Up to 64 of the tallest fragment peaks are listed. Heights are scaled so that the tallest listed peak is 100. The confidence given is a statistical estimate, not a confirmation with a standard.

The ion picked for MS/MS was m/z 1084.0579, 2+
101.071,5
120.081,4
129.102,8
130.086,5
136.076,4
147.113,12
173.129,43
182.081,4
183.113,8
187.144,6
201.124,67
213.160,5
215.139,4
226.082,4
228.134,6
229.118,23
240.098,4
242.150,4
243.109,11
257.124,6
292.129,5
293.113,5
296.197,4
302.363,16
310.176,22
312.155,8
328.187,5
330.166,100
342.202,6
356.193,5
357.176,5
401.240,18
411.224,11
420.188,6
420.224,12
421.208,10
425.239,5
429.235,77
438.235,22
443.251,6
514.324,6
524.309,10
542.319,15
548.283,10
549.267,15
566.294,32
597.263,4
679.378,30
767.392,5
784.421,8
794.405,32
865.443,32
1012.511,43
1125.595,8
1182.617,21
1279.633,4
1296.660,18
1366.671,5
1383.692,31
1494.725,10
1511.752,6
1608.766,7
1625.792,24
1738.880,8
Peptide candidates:
- TVEVINQSNGLFADIQQYK | 0.99
Monoisotopic mass: 2166.0957 Da
Precursor mass error: +2.6 ppm
Cleavages seen: 17 of 18
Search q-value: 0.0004
Observed mass: 2166.101 Da
Order not fixed by the main ion series: T1-V2
Identified fragments:
101.071,5 (imm Q)
120.081,4 (imm F)
129.102,8 (y1-H2O)
130.086,5 (y1-NH3)
136.076,4 (imm Y)
147.113,12 (y1)
173.129,43 (a2)
182.081,4 (unknown)
183.113,8 (b2-H2O)
187.144,6 (unknown)
201.124,67 (b2)
213.160,5 (VI internal)
215.139,4 (unknown)
226.082,4 (unknown)
228.134,6 (IN internal)
229.118,23 (VE internal)
240.098,4 (unknown)
242.150,4 (IQ internal)
243.109,11 (NQ internal)
257.124,6 (QQ internal)
292.129,5 (QY internal)
293.113,5 (unknown)
296.197,4 (unknown)
302.363,16 (unknown)
310.176,22 (y2)
312.155,8 (b3-H2O)
328.187,5 (VEV internal)
330.166,100 (b3)
342.202,6 (EVI internal)
356.193,5 (INQ internal)
357.176,5 (DIQ internal)
401.240,18 (a4)
411.224,11 (b4-H2O)
420.188,6 (QQY internal)
420.224,12 (y3-H2O)
421.208,10 (y3-NH3)
425.239,5 (unknown)
429.235,77 (b4)
438.235,22 (y3)
443.251,6 (unknown)
514.324,6 (a5)
524.309,10 (b5-H2O)
542.319,15 (b5)
548.283,10 (y4-H2O)
549.267,15 (y4-NH3)
566.294,32 (y4)
597.263,4 (unknown)
679.378,30 (y5)
767.392,5 (b7-NH3)
784.421,8 (b7)
794.405,32 (y6)
865.443,32 (y7)
1012.511,43 (y8)
1125.595,8 (y9)
1182.617,21 (y10)
1279.633,4 (y11-NH3)
1296.660,18 (y11)
1366.671,5 (y12-NH3)
1383.692,31 (y12)
1494.725,10 (y13-NH3)
1511.752,6 (y13)
1608.766,7 (y14-NH3)
1625.792,24 (y14)
1738.880,8 (y15)

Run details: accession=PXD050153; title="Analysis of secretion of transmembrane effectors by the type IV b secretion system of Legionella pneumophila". The sample was prepared from Legionella pneumophila. Digestion enzyme: trypsin. Acquired on Q Exactive with HCD.